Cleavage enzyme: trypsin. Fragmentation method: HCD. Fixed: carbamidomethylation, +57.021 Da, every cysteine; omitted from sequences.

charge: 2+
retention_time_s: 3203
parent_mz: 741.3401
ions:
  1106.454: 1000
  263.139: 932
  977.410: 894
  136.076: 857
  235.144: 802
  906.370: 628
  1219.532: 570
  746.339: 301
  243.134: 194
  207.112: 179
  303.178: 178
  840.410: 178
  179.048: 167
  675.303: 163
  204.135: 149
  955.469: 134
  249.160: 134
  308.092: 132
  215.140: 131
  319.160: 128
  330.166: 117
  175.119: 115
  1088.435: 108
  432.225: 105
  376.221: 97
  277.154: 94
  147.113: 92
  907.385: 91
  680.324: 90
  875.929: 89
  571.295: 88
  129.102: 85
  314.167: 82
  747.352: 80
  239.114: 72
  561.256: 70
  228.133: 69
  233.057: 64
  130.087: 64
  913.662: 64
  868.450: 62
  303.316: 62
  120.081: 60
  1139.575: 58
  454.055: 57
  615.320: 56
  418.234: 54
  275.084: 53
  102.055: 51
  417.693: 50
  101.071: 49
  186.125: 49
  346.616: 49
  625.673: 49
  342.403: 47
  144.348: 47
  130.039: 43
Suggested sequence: VYIEACANEEQR
ID confidence: 0.99
Mods: only the fixed ones; Molecular formula: C61H96N18O23S; Precursor error: +2.7 ppm; Backbone bonds with an ion: 10 of 11; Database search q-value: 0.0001; Measured neutral mass: 1480.666 Da
Annotated peaks:
101.071: imm(Q)
102.055: imm(E)
136.076: imm(Y)
175.119: y1
215.140: internal IE-CO
235.144: a2
243.134: internal IE
249.160: internal YI-CO
263.139: b2
277.154: internal YI
303.178: y2
376.221: b3
432.225: y3
561.256: y4
675.303: y5
746.339: y6
906.370: y7
977.410: y8
1088.435: y9-H2O
1106.454: y9
1219.532: y10